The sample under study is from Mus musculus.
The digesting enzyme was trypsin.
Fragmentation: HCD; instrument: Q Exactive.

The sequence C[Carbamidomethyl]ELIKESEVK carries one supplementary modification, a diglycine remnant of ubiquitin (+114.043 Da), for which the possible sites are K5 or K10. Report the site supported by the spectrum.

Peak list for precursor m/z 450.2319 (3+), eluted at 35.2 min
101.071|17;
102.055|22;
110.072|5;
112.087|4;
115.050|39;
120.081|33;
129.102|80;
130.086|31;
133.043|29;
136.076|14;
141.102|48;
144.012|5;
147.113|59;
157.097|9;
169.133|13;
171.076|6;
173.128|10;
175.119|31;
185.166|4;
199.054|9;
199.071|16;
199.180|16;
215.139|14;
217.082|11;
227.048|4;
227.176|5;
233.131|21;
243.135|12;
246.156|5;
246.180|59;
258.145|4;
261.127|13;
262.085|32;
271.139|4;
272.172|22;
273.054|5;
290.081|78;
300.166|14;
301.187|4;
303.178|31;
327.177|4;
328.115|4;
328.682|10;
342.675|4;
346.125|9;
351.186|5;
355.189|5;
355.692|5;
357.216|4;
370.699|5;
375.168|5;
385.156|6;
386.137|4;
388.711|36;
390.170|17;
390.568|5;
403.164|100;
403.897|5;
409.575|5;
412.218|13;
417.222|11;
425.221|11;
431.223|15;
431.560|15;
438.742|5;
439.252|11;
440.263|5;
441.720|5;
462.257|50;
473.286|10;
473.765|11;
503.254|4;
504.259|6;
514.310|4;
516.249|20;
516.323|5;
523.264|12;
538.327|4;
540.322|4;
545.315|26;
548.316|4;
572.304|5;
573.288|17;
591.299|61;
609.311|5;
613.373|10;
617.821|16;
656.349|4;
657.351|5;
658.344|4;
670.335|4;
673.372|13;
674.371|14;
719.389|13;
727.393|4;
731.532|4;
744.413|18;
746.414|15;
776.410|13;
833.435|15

site: K5 | peptide: C[Carbamidomethyl]ELIK[GG]ESEVK. What is seen for y1 at 147.113, y2 at 246.180 and y5 at 591.299 fits K5 and does not fit K10.

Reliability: near certain, 99%
Fragment ions:
  403.16 b3
  129.10 y1-H2O
  290.08 b2
  591.30 y5
  147.11 y1
  246.18 y2
  462.26 y4
  262.09 a2
  130.09 y1-NH3
  133.04 a1
  102.06 Imm-E
  516.25 b4
  573.29 y5-H2O
  833.44 y6
  417.22 y6++
  473.77 y7++
  346.13 internal ESE
  385.16 b3-H2O
  572.30 internal IK[GG]ES
  375.17 a3
  328.12 internal ESE-H2O
  357.22 y3-H2O